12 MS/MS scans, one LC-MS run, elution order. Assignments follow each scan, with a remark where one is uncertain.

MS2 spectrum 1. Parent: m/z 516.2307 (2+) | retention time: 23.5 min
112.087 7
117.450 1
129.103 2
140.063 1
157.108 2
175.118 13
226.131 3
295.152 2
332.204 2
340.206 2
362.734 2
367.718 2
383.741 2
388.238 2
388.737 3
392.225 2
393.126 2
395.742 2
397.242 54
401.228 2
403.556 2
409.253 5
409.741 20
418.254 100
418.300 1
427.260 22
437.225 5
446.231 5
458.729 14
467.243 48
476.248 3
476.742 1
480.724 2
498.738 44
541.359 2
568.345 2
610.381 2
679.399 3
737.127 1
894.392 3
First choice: not identified

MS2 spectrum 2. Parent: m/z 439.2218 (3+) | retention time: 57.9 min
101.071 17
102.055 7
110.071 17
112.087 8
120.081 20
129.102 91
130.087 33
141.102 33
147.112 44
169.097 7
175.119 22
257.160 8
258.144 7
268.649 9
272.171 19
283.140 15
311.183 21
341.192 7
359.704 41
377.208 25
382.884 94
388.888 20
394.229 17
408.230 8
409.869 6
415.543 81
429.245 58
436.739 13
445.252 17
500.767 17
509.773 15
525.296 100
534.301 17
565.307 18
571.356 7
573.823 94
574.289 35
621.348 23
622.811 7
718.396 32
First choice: APGRPQLS[+79.9663]PGQK, probability 85%
Fragment annotation: 101.071: immonium Q, 112.087: immonium R-NH3, 129.102: y1-H2O, 130.087: y1-NH3, 141.102: a2, 147.112: y1, 169.097: b2, 257.160: y2-H2O, 258.144: y2-NH3, 283.140: internal PGQ, 311.183: internal PGR, 415.543: y11+++, 429.245: y4, 525.296: y10-H3PO4++, 573.823: y11-H3PO4++, 574.289: y10++, 622.811: y11++

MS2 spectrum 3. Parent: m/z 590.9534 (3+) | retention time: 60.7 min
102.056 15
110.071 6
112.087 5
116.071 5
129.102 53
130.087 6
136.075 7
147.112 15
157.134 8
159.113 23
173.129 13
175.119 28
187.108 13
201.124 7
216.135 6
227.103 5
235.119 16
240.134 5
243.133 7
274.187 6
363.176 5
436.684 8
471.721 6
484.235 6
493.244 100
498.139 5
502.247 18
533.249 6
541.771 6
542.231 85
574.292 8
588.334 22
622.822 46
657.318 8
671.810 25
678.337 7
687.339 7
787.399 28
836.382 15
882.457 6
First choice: VSLEPHQGPGT[+79.9663]PESKK, probability 90%
Fragment annotation: 102.056: immonium E, 110.071: immonium H, 129.102: y1-H2O, 130.087: y1-NH3, 147.112: y1, 159.113: a2, 173.129: internal SL-CO, 187.108: b2, 201.124: internal SL, 216.135: internal SK, 227.103: internal EP, 235.119: internal PH, 243.133: internal LE, 363.176: internal PHQ, 493.244: b10-NH3++, 574.292: y11-H3PO4++, 588.334: y5, 622.822: y12-H3PO4++, 671.810: y12++, 687.339: y13-H3PO4++, 787.399: y15-H3PO4++, 836.382: y15++

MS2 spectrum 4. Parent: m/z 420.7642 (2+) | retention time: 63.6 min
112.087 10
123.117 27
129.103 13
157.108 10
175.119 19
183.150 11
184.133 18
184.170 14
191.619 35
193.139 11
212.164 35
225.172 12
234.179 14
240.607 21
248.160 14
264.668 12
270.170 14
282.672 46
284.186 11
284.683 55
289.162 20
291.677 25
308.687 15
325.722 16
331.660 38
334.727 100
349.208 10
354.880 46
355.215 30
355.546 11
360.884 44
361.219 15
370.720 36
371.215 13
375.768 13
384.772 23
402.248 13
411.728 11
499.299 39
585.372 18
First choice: RKPGIGGR, probability 60%
Fragment annotation: 112.087: immonium R-NH3, 157.108: y1-H2O, 175.119: y1, 289.162: y3, 402.248: y4

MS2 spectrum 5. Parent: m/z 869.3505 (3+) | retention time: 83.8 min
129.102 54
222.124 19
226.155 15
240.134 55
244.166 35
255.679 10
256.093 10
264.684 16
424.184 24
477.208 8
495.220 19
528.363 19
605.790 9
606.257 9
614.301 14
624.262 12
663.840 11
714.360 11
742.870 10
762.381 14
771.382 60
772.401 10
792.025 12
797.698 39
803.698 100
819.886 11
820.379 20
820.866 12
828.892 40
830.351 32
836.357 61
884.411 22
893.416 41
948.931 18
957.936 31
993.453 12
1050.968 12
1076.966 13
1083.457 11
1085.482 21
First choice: none found

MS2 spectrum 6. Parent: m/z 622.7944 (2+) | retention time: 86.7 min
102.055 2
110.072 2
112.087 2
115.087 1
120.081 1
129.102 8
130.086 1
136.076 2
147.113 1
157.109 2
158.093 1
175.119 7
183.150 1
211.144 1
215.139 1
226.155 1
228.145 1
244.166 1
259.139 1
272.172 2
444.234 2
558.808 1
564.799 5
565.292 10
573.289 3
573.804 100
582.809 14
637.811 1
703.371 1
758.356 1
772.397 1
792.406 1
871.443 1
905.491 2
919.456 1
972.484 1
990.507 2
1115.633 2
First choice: RAFS[+79.9663]EGQITR, probability 99%
Fragment annotation: 102.055: immonium E, 112.087: immonium R-NH3, 120.081: immonium F, 157.109: y1-H2O, 158.093: y1-NH3, 175.119: y1, 215.139: internal IT, 228.145: b2, 259.139: y2-NH3, 444.234: b4-H3PO4, 573.289: b5-H3PO4, 573.804: precursor-H3PO4++, 703.371: y6, 758.356: b7-H3PO4, 772.397: y7-H3PO4, 871.443: b8-H3PO4, 919.456: y8-H3PO4, 972.484: b9-H3PO4, 990.507: y9-H3PO4

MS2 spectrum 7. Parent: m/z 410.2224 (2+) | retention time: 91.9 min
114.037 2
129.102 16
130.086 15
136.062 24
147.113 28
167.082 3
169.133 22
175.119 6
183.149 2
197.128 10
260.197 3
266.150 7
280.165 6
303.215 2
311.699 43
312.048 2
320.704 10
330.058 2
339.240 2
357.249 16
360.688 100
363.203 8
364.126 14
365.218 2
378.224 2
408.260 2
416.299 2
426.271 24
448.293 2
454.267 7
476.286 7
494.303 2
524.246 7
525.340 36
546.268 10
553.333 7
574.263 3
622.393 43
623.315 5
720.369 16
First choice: VPVTM[+15.9949]TR, probability 50%
Fragment annotation: 169.133: a2, 175.119: y1, 197.128: b2, 360.688: y6++, 378.224: precursor-CH4SO++, 524.246: y4, 623.315: y5, 720.369: y6

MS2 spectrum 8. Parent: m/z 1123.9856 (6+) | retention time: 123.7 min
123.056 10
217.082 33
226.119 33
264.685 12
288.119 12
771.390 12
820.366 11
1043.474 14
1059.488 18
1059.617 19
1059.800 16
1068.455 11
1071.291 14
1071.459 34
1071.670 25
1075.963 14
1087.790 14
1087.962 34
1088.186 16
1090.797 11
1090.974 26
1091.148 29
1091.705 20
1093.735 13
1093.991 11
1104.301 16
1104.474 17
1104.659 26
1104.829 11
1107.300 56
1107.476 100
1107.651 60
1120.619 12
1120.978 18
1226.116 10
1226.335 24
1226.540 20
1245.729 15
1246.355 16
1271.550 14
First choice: unidentified

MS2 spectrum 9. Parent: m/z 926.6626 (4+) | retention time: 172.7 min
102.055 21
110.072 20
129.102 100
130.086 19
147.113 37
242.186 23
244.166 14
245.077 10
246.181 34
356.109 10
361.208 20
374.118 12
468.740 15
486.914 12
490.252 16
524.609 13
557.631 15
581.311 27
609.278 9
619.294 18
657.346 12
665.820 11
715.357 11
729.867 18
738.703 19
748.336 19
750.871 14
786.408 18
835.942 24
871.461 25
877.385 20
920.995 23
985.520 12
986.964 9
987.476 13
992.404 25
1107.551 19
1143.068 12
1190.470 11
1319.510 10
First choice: none found

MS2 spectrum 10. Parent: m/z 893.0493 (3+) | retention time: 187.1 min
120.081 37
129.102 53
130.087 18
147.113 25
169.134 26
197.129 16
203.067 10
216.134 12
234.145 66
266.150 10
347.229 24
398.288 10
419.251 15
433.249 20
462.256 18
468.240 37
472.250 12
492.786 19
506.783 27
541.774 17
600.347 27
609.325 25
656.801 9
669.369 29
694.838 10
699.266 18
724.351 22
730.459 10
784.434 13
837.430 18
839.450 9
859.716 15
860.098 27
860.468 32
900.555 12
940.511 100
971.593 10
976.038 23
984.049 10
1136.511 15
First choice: unknown

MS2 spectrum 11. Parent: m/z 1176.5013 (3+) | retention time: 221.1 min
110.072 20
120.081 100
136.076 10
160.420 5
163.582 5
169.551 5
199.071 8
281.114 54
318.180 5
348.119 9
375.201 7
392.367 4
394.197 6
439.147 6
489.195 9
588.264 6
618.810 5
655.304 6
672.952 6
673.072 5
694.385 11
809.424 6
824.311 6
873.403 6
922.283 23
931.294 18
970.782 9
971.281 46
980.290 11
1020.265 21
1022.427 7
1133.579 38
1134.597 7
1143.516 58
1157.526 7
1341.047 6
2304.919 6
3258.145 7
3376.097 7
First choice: not identified

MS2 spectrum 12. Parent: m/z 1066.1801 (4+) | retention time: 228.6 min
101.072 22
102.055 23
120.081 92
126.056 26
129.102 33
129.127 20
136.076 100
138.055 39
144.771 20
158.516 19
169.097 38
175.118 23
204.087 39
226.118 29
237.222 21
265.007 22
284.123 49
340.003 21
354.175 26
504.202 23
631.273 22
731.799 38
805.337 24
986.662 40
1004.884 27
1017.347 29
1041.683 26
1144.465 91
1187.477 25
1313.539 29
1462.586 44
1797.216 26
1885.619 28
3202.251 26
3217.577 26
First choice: not identified

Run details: The sample was sourced from Homo sapiens. The sample: health: multiple myeloma; strain: MM.1S; extract: phosphopeptide enrichment (Fe3+-IMAC). The protease used was trypsin. Spectra from Q Exactive Plus, fragmentation method HCD.